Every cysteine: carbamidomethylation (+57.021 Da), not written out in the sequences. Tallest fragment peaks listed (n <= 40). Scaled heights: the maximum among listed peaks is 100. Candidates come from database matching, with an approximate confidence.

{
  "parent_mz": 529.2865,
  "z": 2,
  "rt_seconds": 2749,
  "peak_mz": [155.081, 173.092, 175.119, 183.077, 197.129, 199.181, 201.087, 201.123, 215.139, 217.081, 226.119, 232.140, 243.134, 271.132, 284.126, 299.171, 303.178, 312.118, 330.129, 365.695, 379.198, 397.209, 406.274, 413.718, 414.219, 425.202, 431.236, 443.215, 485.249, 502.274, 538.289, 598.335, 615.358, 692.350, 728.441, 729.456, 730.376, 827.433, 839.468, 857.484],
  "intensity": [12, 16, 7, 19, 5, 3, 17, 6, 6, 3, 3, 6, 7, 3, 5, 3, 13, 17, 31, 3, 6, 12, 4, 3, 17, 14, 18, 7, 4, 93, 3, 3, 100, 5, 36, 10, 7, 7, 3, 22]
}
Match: EAEIIAQAGR, high
PTMs: none; Calculated mass: 1056.5564 Da; Error: +2.0 ppm; Explained intensity: 79%; Bonds covered: 8 of 9; Species: Aquifex aeolicus; Neutral mass: 1056.558 Da
What each peak is:
mz,ion
615.36,y6
502.27,y5
728.44,y7
330.13,b3
857.48,y8
183.08,b2-H2O
431.24,y4
312.12,b3-H2O
201.09,b2
173.09,a2
425.20,b4-H2O
303.18,y3
443.22,b4
175.12,y1
243.13,internal EI
232.14,y2
215.14,internal EI-CO
485.25,y5-NH3
538.29,b5-H2O
598.34,y6-NH3
839.47,y8-H2O

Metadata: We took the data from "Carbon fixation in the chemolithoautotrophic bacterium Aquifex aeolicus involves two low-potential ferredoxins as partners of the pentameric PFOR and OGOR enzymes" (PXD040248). The sample is from Aquifex aeolicus. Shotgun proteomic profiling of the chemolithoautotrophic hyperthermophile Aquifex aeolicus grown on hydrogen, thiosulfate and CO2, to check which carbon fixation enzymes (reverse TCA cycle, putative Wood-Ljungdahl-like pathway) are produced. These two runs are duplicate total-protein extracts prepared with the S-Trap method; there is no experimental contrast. Experimental condition: strain: VF5; material: cells; medium: SME mineral medium with thiosulfate under H2/CO2; time: late exponential phase; extract: total protein extract (5% SDS), S-Trap digestion. Digested with trypsin. Mass spectrometer: Q Exactive. Fragmentation method: HCD.